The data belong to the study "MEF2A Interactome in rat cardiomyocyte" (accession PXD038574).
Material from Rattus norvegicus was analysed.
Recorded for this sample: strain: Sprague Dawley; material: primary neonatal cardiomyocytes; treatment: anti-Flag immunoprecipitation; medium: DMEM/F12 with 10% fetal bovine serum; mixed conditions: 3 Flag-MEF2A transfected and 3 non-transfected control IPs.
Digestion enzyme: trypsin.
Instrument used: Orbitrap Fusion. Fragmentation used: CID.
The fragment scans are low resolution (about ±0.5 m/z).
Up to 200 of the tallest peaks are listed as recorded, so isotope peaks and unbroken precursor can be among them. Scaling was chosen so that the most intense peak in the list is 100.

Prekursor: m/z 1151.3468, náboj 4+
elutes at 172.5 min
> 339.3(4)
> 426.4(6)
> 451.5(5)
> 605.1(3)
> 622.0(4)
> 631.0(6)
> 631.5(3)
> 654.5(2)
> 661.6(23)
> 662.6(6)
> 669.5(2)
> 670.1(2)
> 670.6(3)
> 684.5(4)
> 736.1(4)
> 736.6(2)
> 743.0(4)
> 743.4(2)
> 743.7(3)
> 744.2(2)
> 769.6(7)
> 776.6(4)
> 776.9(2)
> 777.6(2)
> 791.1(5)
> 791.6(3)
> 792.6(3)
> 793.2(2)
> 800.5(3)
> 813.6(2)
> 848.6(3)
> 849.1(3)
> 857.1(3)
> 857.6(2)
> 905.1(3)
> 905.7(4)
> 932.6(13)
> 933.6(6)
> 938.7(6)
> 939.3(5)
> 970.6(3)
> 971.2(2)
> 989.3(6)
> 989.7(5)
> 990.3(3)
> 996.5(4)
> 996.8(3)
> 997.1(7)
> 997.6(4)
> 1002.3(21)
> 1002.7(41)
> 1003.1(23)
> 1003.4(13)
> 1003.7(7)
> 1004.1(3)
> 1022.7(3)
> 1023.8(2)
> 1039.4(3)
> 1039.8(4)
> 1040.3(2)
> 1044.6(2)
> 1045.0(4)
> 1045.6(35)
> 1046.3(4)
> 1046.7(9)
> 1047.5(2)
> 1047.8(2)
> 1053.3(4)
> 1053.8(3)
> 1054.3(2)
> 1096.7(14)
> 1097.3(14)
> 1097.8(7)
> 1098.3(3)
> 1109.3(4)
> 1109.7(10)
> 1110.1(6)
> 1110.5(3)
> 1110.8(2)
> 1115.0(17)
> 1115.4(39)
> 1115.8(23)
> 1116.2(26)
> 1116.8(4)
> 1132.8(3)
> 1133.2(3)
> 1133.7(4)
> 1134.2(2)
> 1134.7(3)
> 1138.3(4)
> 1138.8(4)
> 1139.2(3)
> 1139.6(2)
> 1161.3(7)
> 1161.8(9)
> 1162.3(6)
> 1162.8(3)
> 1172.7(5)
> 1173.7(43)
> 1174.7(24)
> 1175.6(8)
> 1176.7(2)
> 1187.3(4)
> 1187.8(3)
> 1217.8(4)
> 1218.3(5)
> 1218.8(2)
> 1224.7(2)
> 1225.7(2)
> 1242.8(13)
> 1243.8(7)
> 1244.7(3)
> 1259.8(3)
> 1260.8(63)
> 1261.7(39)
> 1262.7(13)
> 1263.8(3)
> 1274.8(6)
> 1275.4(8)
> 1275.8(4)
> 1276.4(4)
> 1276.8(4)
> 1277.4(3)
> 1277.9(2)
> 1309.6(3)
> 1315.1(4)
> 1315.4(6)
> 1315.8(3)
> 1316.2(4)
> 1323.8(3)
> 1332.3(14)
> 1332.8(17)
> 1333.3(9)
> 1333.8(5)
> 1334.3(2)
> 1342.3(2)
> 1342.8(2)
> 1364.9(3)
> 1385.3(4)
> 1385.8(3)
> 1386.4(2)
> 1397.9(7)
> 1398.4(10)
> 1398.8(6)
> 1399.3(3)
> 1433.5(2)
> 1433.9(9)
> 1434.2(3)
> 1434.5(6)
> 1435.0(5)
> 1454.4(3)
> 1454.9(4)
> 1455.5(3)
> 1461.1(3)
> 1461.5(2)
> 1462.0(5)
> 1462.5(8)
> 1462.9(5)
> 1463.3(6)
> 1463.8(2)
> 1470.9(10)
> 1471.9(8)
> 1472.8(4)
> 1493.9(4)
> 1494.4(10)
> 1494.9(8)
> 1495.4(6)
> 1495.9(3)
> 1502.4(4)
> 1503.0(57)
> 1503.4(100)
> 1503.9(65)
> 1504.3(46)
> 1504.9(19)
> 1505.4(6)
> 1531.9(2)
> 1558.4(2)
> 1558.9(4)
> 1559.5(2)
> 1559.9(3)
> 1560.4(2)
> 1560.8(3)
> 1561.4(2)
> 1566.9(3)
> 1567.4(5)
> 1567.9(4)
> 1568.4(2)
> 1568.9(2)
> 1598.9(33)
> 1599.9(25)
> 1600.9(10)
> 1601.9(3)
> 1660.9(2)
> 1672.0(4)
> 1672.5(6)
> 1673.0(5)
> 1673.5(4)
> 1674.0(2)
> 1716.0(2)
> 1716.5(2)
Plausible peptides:
1. [iTRAQ8plex]-GYEDYLQSPLQPLMDNLESQTYEVFEK[iTRAQ8plex]DPIK[iTRAQ8plex]	confident
Mods: an iTRAQ 8-plex tag on the N-terminus, an iTRAQ 8-plex tag on K27 and an iTRAQ 8-plex tag on K31; Theoretical neutral mass: 4601.3655 Da; Share of listed intensity explained: 30%; Order not fixed by the main ion series: G1-E3, Y5-L6, P9-L10, P12-M14, D15-E18, S19-K27, P29-I30
Ions assigned:
- y1+, 451.5
- b3+, 654.5
- y3+, 661.6
- y3+ iso1, 662.6
- b4+, 769.6
- y4+, 776.6
- b5+ or y18+++, 932.6
- y20+++, 1002.3
- b6+, 1045.6
- y13++, 1096.7
- y23+++, 1115.0
- b7+, 1173.7
- b7+ iso1, 1174.7
- b8-H2O+, 1242.8
- b8+, 1260.8
- b8+ iso1, 1261.7
- y17++, 1332.3
- b10+, 1470.9
- b10+ iso1, 1471.9
- y20++, 1503.0
- b11+, 1598.9
- b11+ iso1, 1599.9